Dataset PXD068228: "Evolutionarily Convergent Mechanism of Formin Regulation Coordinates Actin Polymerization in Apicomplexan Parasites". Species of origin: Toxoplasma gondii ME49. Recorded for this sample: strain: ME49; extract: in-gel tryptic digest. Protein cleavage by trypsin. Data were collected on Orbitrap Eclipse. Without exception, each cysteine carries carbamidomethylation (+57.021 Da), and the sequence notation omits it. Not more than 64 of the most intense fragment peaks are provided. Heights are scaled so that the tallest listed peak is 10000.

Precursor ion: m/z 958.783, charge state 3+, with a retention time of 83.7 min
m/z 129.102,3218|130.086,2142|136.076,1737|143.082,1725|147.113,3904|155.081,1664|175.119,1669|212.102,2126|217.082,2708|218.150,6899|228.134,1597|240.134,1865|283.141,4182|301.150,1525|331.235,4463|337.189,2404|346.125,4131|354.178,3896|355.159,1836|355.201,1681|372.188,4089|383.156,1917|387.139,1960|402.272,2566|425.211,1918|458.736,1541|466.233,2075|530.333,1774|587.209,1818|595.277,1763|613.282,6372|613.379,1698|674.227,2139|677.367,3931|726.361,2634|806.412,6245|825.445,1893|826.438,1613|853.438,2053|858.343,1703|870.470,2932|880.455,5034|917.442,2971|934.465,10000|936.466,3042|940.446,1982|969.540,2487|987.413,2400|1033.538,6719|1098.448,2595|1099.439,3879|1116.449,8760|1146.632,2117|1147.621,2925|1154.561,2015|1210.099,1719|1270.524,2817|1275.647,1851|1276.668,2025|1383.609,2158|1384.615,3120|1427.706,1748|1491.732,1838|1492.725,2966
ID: AAASAAGGDADEEPGLSEELVQEM[Oxidation]QALAK (99%)
PTMs: oxidation on M24 | Chemical formula: C118H192N32O49S | Share of listed intensity explained: 68% | Backbone bonds with an ion: 18 of 28 | Source protein: Pre-mRNA-processing factor 19 (TGME49_320210, A0A125YIX7) | Protein positions: 146-174 | Organism: Toxoplasma gondii
Fragment ions: y8 at 934.47, b13 at 1116.45, y2 at 218.15, y9 at 1033.54, int. PGLSEE at 613.28, y7 at 806.41, y3 at 331.24, b4-H2O at 283.14, int. SEE at 346.13, b5 at 372.19, y6 at 677.37, y1 at 147.11, b5-H2O at 354.18, y1-H2O at 129.10, b16 isotope at 1384.62, y8-NH3 at 917.44, y13 isotope at 1492.73, y8-CH4SO at 870.47, b15 at 1270.52, int. SE at 217.08, b13-H2O at 1098.45, y4 at 402.27, y9-CH4SO at 969.54, b12 at 987.41, b16 at 1383.61, y1-NH3 at 130.09, y10 at 1146.63, b6-H2O at 425.21, y11 at 1275.65, y13 at 1491.73, y5 at 530.33, b2 at 143.08, int. PGLS at 355.20, int. PG at 155.08, int. VQ at 228.13, y8-H2O++ at 458.74, b4 at 301.15